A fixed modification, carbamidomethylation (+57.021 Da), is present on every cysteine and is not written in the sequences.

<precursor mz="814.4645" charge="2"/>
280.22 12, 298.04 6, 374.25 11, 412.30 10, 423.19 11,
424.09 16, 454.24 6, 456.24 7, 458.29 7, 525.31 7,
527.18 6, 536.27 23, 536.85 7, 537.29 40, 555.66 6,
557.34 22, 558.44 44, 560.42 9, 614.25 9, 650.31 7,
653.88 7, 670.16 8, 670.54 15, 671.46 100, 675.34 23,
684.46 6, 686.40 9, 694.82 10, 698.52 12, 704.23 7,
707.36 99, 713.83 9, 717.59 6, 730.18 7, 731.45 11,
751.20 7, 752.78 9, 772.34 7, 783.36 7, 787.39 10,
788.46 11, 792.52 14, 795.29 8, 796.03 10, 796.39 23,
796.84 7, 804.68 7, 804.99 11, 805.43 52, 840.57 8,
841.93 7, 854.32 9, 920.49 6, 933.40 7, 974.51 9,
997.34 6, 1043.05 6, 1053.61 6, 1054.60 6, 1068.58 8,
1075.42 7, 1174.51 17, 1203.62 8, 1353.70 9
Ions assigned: 374.25 y3, 456.24 y4-NH3, 525.31 a5, 536.27 b5-NH3, 560.42 y5, 675.34 y6, 698.52 y13-H2O²⁺, 707.36 y13²⁺, 788.46 y7, 805.43 precursor-H2O²⁺, 840.57 b8, 974.51 y9, 1068.58 b10, 1075.42 y10, 1203.62 y11, 1353.70 b13
Candidate sequences:
1. LTPLQTSVLDSVVQK | confident
Modifications: none; Molecular formula: C72H126N18O24; Calculated monoisotopic mass: 1626.9192 Da; Intensity explained: 34%; Cleavages seen: 9 of 14; From protein: Non-specific serine/threonine protein kinase (AB1Y20_010389, A0AB34IQY6); Residues: 62-76; Neutral mass: 1626.914 Da

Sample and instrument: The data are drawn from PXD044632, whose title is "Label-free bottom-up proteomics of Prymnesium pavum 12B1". The material is from Prymnesium parvum. Lyophilized cells lysed in urea/SDS buffer, sonicated, reduced (DTT), alkylated (IAA), trypsin digested; nanoLC C18 (150 mm) 183-min gradient, Orbitrap Fusion positive mode, data-dependent HCD with ion-trap MS2. Sample conditions: strain: 12B1; material: lyophilized cell pellet; extract: tryptic peptides (urea/SDS lysate). The digest was prepared with trypsin. The measurements used Orbitrap Fusion as the mass spectrometer and CID for fragmentation. Expect fragment mass errors of up to 0.5 m/z.